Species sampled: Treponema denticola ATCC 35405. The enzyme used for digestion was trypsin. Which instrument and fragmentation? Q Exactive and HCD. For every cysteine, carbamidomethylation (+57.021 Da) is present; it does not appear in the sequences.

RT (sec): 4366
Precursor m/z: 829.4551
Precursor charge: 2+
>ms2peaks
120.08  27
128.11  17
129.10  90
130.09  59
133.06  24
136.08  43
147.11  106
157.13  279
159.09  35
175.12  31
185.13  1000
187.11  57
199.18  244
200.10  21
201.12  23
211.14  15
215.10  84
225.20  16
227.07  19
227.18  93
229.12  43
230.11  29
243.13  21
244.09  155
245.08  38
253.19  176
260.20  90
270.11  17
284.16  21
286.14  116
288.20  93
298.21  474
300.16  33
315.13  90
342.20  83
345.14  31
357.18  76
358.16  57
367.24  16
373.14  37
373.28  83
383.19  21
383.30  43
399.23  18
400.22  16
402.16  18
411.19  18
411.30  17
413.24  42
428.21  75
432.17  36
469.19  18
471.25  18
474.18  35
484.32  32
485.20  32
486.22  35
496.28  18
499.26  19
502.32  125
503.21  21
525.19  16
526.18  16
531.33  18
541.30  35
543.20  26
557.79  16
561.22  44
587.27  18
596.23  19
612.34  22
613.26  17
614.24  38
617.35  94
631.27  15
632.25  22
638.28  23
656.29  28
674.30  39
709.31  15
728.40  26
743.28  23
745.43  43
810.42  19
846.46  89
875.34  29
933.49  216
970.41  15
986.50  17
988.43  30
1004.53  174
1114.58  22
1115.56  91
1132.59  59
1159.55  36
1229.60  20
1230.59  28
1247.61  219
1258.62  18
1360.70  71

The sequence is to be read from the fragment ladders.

Converting the precursor at m/z 829.4551 (2+) to neutral mass gives 1656.896 Da.

Start at 19.018 (water plus a proton) and follow the y series from the C-terminus:
y1 147.11: +128.09 = K
y2 260.20: +113.09 = L/I
y3 373.28: +113.08 = L/I
y4 502.32: +129.04 = E
y5 617.35: +115.03 = D
y7 846.46: +229.11 = a gap, perhaps Q + T
y8 933.49: +87.03 = S
y9 1004.53: +71.04 = A
y10 1132.59: +128.06 = Q
y11 1247.61: +115.02 = D
y12 1360.70: +113.09 = L/I
What remains between the final y ion and the whole peptide (MH+)? 297.20 = a gap, left open

b ladder from the N-terminus, baseline proton = 1.007:
b2 185.13: +184.12 = a gap, perhaps A + L/I
b3 298.21: +113.08 = L/I
b4 411.30: +113.09 = L/I

Putting the steps together: (184.12 Da)LLDQAS(229.11 Da)DELLK. This is not a full sequence. L is written for L/I.

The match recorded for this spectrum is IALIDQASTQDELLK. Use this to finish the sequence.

Gap 184.12 -> IA (184.121)
Gap 229.11 -> TQ (229.106)
Total: 1656.893 Da calculated, 1656.896 Da from the precursor.

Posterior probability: 99%
Labelled peaks: y_1-H2O at 129.10; y_1-NH3 at 130.09; y_1 at 147.11; a_2 at 157.13; b_2 at 185.13; internal LI-CO at 199.18; internal QA at 200.10; internal ID-CO at 201.12; internal DE-H2O at 227.07; internal LI at 227.18; internal ID at 229.12; internal TQ at 230.11; internal EL at 243.13; internal DQ at 244.09; internal DE at 245.08; y_2 at 260.20; b_3 at 298.21; internal DQA at 315.13; internal LID at 342.20; internal TQD at 345.14; internal IDQ at 357.18; internal DEL at 358.16; internal QDE at 373.14; y_3 at 373.28; a_4 at 383.30; internal DQAS at 402.16; b_4 at 411.30; internal ALID at 413.24; internal IDQA at 428.21; internal STQD at 432.17; internal DELL at 471.25; internal TQDE at 474.18; y_4-H2O at 484.32; internal QDEL at 486.22; y_4 at 502.32; y_10-H2O++ at 557.79; y_5 at 617.35; y_7 at 846.46; y_8 at 933.49; y_9 at 1004.53; y_10-H2O at 1114.58; y_10-NH3 at 1115.56; y_10 at 1132.59; y_11-H2O at 1229.60; y_11-NH3 at 1230.59; y_11 at 1247.61; y_12 at 1360.70